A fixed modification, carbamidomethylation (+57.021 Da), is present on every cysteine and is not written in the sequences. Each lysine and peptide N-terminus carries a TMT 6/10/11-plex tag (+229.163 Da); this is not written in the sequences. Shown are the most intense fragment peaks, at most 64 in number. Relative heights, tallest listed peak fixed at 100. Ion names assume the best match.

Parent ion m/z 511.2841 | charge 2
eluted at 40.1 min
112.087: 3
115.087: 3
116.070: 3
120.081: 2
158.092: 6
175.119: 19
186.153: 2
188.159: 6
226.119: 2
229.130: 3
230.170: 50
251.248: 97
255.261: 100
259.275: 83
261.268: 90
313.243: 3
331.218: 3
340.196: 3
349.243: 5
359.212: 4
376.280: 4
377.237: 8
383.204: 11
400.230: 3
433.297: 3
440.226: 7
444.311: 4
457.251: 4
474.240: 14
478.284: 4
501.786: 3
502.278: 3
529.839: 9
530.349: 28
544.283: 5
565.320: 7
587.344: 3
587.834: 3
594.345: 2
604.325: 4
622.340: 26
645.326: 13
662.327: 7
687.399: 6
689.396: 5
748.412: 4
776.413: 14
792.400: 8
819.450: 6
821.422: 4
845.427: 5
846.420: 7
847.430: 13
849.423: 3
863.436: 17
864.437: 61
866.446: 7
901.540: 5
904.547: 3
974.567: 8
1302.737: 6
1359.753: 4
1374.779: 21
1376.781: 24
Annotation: 112.09 imm. R-NH3, 120.08 imm. F, 158.09 y1-NH3, 175.12 y1, 229.13 y5++, 230.17 intact tag, 349.24 a1, 377.24 b1, 383.20 y4-NH3, 400.23 y4, 440.23 y5-NH3, 457.25 y5, 478.28 b2, 502.28 parent-H2O++, 544.28 y6, 565.32 b3, 594.35 a4, 604.33 b4-H2O, 622.34 b4, 645.33 y7, 776.41 b6
Candidate: FTSGPGAR [high, 99%]
Elemental formula: C42[13C]4H73N12[15N]O13 | Mass error: -1.8 ppm | Intensity explained: 22% | Cleavages seen: 6 of 7 | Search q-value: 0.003 | From protein: Keratin, type II cytoskeletal 8 (Krt8, P11679) | Location: 25-32 | Order taken from the database: P5-G6

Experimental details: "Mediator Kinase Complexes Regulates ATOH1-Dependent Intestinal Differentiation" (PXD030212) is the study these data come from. The sample was obtained from Mus musculus. Sample details: material: small intestinal organoids. The proteins had been digested by trypsin. The spectra were recorded on Orbitrap Exploris 480.